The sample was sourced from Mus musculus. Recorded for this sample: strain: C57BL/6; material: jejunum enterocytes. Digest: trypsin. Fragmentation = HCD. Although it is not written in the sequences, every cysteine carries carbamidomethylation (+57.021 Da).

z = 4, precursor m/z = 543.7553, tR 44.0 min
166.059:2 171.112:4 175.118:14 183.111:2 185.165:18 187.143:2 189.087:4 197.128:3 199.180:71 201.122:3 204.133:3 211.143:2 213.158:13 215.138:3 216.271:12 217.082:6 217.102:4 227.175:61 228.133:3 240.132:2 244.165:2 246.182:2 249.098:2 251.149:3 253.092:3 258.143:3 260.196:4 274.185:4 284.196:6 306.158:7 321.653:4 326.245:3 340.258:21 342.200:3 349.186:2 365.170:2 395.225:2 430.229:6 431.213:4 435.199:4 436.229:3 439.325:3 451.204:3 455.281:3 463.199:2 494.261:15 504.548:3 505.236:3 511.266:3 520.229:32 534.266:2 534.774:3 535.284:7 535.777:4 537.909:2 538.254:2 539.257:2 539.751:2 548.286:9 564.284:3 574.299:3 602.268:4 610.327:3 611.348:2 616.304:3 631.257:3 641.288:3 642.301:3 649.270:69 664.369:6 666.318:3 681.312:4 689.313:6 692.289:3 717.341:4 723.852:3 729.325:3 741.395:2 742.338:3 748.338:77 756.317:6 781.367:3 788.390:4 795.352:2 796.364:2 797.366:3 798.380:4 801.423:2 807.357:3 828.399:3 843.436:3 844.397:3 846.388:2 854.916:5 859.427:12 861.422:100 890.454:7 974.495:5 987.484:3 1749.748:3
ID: HDKTEDDADREAQLLEMR (90%)
Mods: none; Elemental formula: C87H142N28O35S; Error: +0.4 ppm; From protein: Kinesin family member 13B (Kif13b, A0A286YCV9); Protein positions: 1117-1134; Species: Mus musculus; Observed mass: 2170.992 Da
Fragment ions:
y1 175.118
y2 306.158
y3 435.199
y4 548.286
y12 2+ 723.852
y13 2+ 781.367
b2 253.092
b12 2+ 692.289
b13 2+ 756.317
b13 3+ 504.548
y7-NH3 843.436
Another precursor seems to contribute: LIIVEGCQR, charge 2, m/z 544.30; its peaks: b2 227.175, b3 340.258, b4 439.325, y4 520.229, y5 649.270, y6 748.338, y7 861.422